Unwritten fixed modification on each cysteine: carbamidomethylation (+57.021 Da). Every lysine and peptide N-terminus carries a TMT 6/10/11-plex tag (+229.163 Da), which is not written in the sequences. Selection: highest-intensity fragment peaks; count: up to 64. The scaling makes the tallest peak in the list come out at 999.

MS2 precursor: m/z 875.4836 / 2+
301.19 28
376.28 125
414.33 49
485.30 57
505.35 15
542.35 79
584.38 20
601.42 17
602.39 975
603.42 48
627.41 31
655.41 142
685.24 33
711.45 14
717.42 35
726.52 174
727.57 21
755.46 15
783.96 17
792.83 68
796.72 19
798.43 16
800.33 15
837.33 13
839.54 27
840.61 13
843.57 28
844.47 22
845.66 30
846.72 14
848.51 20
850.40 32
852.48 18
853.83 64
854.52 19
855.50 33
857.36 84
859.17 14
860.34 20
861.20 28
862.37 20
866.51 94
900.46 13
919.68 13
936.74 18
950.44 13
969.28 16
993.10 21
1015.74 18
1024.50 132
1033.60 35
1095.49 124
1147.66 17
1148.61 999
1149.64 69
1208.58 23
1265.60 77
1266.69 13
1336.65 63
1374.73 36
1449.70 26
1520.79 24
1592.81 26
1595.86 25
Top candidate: ALAGLAFCDPEK
Conf.: 99%
Modifications: only the fixed ones | Elemental formula: C73[13C]8H130N16[15N]2O22S | Theoretical neutral mass: 1748.9537 Da | Error: -0.6 ppm | Backbone bonds with an ion: 10 of 11 | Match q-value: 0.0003
Explained peaks: 376.28 y1, 505.35 y2, 602.39 y3, 717.42 y4, 1024.50 y6, 1095.49 y7, 1208.58 y8, 1265.60 y9, 1336.65 y10, 1449.70 y11, 301.19 b1, 414.33 b2, 485.30 b3, 542.35 b4, 655.41 b5, 726.52 b6, 1033.60 b8, 1148.61 b9, 1374.73 b11, 584.38 y3-H2O, 855.50 b7-H2O, 627.41 a5, 866.51 p-H2O++, 603.42 y3 M+1, 727.57 b6 M+1, 1149.64 b9 M+1, 1266.69 y9 M+1

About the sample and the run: Sample from Homo sapiens. The sample: fraction: 18. Digestion enzyme: trypsin. Run on Orbitrap Fusion Lumos, fragmented with CID. Fragments were measured at unit resolution, so match them within 0.5 m/z.